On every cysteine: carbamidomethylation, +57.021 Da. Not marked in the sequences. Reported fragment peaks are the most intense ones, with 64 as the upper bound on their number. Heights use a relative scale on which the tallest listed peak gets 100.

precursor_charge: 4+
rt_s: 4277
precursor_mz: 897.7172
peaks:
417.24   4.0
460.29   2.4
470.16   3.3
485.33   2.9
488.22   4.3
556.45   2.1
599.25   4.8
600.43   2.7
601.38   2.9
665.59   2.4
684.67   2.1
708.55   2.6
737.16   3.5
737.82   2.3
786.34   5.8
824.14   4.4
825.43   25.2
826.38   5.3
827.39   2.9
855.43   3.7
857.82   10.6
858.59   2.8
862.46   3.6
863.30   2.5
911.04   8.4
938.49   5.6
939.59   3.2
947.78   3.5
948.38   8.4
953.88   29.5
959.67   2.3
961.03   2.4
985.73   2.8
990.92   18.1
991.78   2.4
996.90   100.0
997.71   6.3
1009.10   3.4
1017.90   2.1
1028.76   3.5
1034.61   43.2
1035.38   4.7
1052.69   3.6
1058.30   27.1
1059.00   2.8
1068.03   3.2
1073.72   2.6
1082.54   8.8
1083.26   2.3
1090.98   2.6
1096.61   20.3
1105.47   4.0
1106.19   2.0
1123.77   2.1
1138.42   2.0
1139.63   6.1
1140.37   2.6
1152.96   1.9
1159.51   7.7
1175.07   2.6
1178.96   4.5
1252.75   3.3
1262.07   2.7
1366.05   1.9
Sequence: LGMDAIEQCTLFSELRPGGLLYGKLPENPNVR
Confidence: 99%
Chemical formula: C158H255N43O48S2
Explained intensity: 63%
Backbone bonds with an ion: 12 of 31
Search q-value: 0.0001
Species: Trypanosoma brucei
Measured neutral mass: 3586.840 Da
Stretches of unproven order: L1-D4, T10-R16, P17-Y22, G23-K24, P26-E27, P29-R32
Fragment ions: [(417.24, "b_4"), (485.33, "y_4"), (488.22, "b_5"), (599.25, "y_5"), (601.38, "b_6"), (825.43, "y_7"), (826.38, "y_7 13C"), (857.82, "y_23+++"), (862.46, "y_16++"), (911.04, "y_24+++"), (938.49, "y_8"), (939.59, "y_8 13C"), (953.88, "y_25+++"), (990.92, "y_26-H2O+++ or y_26-NH3+++"), (996.90, "y_18++ or y_26+++"), (1034.61, "y_27+++"), (1058.30, "y_28+++"), (1123.77, "y_10")]

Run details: The analysed material came from Trypanosoma brucei brucei TREU927. The sample: strain: TREU927; material: affinity-purified mitoribosomal small subunit assembly intermediate. For digestion, trypsin was used. Acquisition was done on LTQ Orbitrap Elite. Fragment m/z values are accurate only to about 0.5.